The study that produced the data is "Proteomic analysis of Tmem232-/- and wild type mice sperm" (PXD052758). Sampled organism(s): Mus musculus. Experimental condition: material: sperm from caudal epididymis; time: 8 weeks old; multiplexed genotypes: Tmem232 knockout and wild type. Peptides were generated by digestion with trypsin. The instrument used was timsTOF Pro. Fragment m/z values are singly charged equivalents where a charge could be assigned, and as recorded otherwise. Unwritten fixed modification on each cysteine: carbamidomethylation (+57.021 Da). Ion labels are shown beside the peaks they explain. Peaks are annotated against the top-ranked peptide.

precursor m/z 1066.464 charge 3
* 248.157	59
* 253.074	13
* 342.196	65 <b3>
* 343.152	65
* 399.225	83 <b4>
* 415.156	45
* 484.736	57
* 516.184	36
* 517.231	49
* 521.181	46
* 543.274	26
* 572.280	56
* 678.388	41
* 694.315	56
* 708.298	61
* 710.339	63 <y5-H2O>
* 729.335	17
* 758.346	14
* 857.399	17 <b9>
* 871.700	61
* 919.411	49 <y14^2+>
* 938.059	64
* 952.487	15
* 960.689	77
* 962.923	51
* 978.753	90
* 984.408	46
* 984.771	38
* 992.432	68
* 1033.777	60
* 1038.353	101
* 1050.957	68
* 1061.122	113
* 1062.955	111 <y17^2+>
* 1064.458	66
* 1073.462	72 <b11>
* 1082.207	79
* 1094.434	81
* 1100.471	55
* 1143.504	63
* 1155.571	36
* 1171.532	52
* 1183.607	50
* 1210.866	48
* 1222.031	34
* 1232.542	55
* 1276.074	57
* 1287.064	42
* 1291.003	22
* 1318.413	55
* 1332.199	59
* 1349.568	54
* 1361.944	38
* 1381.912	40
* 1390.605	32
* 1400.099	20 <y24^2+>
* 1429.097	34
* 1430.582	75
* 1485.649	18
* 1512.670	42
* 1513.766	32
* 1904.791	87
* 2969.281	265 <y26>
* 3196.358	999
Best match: VEIGGDGQTTDGTEPSHMHYELDENYFR
Confidence: 60%